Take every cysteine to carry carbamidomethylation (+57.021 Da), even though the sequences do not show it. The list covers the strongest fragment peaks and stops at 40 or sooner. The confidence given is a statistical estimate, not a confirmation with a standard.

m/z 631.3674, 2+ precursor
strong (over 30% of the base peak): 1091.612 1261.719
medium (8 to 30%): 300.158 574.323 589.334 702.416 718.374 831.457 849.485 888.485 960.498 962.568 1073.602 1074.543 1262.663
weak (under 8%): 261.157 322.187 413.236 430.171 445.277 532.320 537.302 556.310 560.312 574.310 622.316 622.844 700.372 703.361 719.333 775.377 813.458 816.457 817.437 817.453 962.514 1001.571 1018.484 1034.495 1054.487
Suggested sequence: GIELFKEALNK
Confidence: 0.99
Modified residues: none
Theoretical neutral mass: 1260.7078 Da
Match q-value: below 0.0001
Assigned peaks: 261.16 y2+ | 300.16 b3+ | 413.24 b4+ | 445.28 y4+ | 537.30 y9-H2O++ | 556.31 y5-H2O+ | 560.31 b5+ | 574.32 y5+ | 622.84 precursor-NH3++ | 702.42 y6+ | 817.45 b7+ | 849.49 y7+ | 888.49 b8+ | 962.57 y8+ | 1001.57 b9+ | 1073.60 y9-H2O+ | 1091.61 y9+ | 1261.72 precursor+

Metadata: Organism: Chryseobacterium nematophagum. Recorded for this sample: material: culture supernatant (secreted proteins); time: overnight culture; extract: TCA precipitation. The digest was prepared with trypsin. Run on timsTOF HT.